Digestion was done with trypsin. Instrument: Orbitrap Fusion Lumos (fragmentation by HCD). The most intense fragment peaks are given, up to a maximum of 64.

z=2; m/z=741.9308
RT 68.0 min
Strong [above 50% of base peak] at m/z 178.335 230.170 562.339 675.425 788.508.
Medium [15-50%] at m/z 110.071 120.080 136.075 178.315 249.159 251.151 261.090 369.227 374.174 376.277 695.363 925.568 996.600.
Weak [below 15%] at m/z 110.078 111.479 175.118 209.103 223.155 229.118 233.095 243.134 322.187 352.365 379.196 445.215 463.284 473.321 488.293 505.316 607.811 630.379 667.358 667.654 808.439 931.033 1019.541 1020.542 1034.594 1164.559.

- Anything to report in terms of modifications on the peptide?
  Yes, list a TMT 6/10/11-plex tag on K11.

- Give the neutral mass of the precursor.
  Neutral mass = 2 × (m/z − 1.00728) = 1481.847 Da.

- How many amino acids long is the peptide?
  Residues: 11.

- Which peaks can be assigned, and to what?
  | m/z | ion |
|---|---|
| 376.277 | y1 |
| 505.316 | y2 |
| 562.339 | y3 |
| 675.425 | y4 |
| 788.508 | y5 |
| 925.568 | y6 |
| 463.284 | y6²⁺ |
| 996.600 | y7 |
| 261.090 | b2 |
| 374.174 | b3 |
| 695.363 | b6 |
| 808.439 | b7 |
| 488.293 | y2-NH3 |
| 233.095 | a2 |
| 667.358 | a6 |
| 209.103 | int AH |
| 223.155 | int HL-CO |
| 243.134 | int EL |
| 251.151 | int HL |
| 322.187 | int LAH |
| 110.071 | immonium H |
| 230.170 | cleaved tag |

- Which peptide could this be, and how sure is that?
  MELLAHLLGEK[+229.1629]
Reliability: almost certain
Other contenders: none in contention

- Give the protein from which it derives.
  Glutathione S-transferase kappa 1 (GSTK1, Q9Y2Q3), residues 203 to 213.